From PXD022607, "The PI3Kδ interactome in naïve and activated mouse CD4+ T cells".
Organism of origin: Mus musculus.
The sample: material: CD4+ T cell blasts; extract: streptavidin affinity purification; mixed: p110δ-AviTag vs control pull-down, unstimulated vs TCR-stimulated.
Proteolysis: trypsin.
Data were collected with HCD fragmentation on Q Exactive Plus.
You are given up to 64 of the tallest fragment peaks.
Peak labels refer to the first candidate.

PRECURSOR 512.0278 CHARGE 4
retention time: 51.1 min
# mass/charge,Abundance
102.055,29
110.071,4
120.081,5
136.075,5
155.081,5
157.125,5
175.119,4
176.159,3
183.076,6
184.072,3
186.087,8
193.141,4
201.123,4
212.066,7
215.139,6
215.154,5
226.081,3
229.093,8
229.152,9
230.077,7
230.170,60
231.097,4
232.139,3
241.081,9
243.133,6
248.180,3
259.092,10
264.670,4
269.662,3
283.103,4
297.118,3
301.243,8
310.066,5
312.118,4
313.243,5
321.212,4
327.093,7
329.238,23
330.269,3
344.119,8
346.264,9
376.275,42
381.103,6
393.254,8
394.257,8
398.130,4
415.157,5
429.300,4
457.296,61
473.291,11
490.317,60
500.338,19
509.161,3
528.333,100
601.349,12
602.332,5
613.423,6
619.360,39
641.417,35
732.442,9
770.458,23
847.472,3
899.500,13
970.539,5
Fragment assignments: y1 376.275, y2 490.317, y3 619.360, y4 732.442, y5 847.472, b1 329.238, b2 457.296, b3 528.333, b4 641.417, b5 770.458, b6 899.500, b7 970.539, y2-NH3 473.291, y3-H2O 601.349, y3-NH3 602.332, a1 301.243, a2 429.300, a3 500.338, a4 613.423, internal-AN 186.087, internal-LE-CO 215.139, internal-NN 229.093, internal-ND 230.077, internal-EE-CO 231.097, internal-EE-H2O 241.081, internal-LE 243.133, internal-EE 259.092, internal-NND 344.119, internal-ANND 415.157, imm(E) 102.055, whole tag 230.170
What it could be:
1. [+229.1629]-VQALEEANNDLENK[+229.1629], probability 99%
Elemental formula: C81[13C]8H147N21[15N]2O31
Monoisotopic mass: 2044.0842 Da
Precursor mass error: -1.0 ppm
Matched intensity: 80%
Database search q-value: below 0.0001
Precursor neutral mass: 2044.082 Da